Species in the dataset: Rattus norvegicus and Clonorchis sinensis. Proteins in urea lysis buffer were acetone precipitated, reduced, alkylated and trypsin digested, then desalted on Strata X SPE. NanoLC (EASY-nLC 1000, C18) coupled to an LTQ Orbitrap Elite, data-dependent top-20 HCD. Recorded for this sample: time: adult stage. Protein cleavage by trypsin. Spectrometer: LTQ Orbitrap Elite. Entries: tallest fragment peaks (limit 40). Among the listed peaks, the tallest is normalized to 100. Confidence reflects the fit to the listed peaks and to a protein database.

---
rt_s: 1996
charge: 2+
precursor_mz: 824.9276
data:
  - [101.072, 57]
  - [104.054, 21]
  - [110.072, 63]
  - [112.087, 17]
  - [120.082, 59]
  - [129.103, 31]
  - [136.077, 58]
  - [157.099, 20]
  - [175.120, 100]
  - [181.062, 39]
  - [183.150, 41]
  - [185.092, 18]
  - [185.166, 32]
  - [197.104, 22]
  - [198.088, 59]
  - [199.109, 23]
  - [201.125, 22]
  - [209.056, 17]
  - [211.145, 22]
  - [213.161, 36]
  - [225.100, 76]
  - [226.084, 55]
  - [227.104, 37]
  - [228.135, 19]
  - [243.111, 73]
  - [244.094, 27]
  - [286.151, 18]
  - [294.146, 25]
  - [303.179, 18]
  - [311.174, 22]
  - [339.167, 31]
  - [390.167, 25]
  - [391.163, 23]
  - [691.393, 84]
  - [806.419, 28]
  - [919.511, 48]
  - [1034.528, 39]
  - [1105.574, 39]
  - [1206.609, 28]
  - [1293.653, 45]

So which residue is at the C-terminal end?
Arginine, i.e. R.

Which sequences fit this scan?
QNLSTADIDQFLQR, secure, 99%

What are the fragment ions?
* 101.072 = a1
* 112.087 = imm. R-NH3
* 120.082 = imm. F
* 175.120 = y1
* 201.125 = LS internal
* 225.100 = b2-H2O
* 226.084 = b2-NH3
* 228.135 = NL internal
* 243.111 = b2
* 244.094 = DQ internal
* 286.151 = y2-NH3
* 303.179 = y2
* 339.167 = b3-NH3
* 391.163 = DQF internal
* 691.393 = y5
* 806.419 = y6
* 919.511 = y7
* 1034.528 = y8
* 1105.574 = y9
* 1206.609 = y10
* 1293.653 = y11

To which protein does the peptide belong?
Tegument antigen (CSKR_100328, A0A8T1MJ17, Clonorchis sinensis), residues 41 to 54.

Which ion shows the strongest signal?
It is y1 at m/z 175.120: the last residue (R), charge 1+.

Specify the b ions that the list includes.
b2.